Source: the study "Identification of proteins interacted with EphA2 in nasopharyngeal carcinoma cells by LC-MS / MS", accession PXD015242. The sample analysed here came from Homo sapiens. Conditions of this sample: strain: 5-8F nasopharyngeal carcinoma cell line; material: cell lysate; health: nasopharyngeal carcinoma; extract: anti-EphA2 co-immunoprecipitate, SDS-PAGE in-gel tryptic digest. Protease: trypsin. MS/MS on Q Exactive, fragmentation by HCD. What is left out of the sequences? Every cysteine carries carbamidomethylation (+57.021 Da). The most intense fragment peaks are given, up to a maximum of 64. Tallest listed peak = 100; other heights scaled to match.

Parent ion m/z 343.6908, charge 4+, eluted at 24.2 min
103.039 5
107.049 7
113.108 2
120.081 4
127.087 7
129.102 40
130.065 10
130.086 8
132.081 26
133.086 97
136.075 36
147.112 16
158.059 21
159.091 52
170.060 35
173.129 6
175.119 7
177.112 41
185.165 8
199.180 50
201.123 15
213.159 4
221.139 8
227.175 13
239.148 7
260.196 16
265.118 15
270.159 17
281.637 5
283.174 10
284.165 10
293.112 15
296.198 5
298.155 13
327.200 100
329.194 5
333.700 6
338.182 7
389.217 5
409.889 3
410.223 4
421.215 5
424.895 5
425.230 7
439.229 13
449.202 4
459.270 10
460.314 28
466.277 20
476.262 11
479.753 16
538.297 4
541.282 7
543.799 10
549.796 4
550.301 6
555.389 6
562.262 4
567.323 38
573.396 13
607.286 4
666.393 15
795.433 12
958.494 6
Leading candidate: VWKYEVTYRK (99%)
Modified residues: none
Mass error: -0.4 ppm
Explained intensity: 31%
Organism: Homo sapiens
Observed mass: 1370.734 Da
Order not fixed by the main ion series: Y8-R9
Assigned peaks:
103.039 5 none
107.049 7 none
113.108 2 none
120.081 4 none
127.087 7 none
129.102 40 y1-H2O
130.065 10 none
130.086 8 y1-NH3
132.081 26 none
133.086 97 none
136.075 36 immonium Y
147.112 16 y1
158.059 21 none
159.091 52 immonium W
170.060 35 none
173.129 6 none
175.119 7 none
177.112 41 none
185.165 8 none
199.180 50 none
201.123 15 none
213.159 4 none
221.139 8 none
227.175 13 none
239.148 7 none
260.196 16 none
265.118 15 none
270.159 17 none
281.637 5 none
283.174 10 none
284.165 10 y4++
293.112 15 none
296.198 5 none
298.155 13 none
327.200 100 none
329.194 5 none
333.700 6 y5++
338.182 7 none
389.217 5 y6-H2O++
409.889 3 none
410.223 4 none
421.215 5 none
424.895 5 y9+++
425.230 7 y9+++ 13C
439.229 13 none
449.202 4 none
459.270 10 none
460.314 28 none
466.277 20 y3
476.262 11 none
479.753 16 y7++
538.297 4 none
541.282 7 none
543.799 10 y8++
549.796 4 none
550.301 6 y4-NH3
555.389 6 none
562.262 4 none
567.323 38 y4
573.396 13 none
607.286 4 int(WKYE)
666.393 15 y5
795.433 12 y6
958.494 6 y7